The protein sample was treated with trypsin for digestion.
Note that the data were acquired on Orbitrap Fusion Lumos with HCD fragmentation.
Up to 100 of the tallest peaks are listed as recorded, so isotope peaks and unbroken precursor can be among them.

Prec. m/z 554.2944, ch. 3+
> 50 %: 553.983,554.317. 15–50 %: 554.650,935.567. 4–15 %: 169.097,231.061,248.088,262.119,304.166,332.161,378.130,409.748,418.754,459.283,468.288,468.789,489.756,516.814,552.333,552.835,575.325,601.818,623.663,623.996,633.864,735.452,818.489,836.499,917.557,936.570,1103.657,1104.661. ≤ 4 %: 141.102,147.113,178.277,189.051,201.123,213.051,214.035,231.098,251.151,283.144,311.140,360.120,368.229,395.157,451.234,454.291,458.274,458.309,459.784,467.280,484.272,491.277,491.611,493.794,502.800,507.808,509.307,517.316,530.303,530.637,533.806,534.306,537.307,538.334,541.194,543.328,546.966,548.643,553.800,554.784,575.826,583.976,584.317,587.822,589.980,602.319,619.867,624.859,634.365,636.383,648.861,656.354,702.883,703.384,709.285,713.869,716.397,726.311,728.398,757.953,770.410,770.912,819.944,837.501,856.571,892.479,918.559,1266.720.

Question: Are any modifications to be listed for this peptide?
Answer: No, none.

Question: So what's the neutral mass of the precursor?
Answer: 1659.861 Da, obtained as 3 × (m/z − 1.00728).

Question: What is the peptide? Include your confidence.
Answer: KVTHAVVTVPAYFND (almost certain, 99%)

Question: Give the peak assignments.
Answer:
  935.57 b9
  1103.66 b11
  248.09 y2
  552.33 b11++
  468.29 b9++
  459.28 b9-H2O++
  169.10 internal PA
  936.57 b9 isotope
  917.56 b9-H2O
  378.13 y3-NH3
  332.16 internal PAY
  409.75 b8-H2O++
  231.06 y2-NH3
  836.50 b8
  516.81 b10++
  262.12 internal FN
  552.84 b11++ isotope
  1104.66 b11 isotope
  818.49 b8-H2O
  418.75 b8++
  468.79 b9++ isotope
  735.45 b7
  633.86 b12++
  283.14 internal YF-CO
  141.10 internal PA-CO
  507.81 b10-H2O++
  459.78 b9-H2O++ isotope
  395.16 y3
  634.37 b12++ isotope
  543.33 b11-H2O++
  636.38 b6
  918.56 b9-H2O isotope
  624.86 b12-H2O++
  726.31 y6
  201.12 internal VT
  517.32 b10++ isotope
  1266.72 b12
  541.19 y4-NH3
  709.29 y6-NH3
  837.50 b8 isotope
  311.14 internal YF
  368.23 b7++

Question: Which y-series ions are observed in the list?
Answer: y2, y3 and y6.

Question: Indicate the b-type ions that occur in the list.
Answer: b6, b7, b8, b9, b10, b11 and b12.

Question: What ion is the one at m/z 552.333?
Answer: Peak m/z 552.333 -> b11++: the first 11 residues (KVTHAVVTVPA), charge 2+.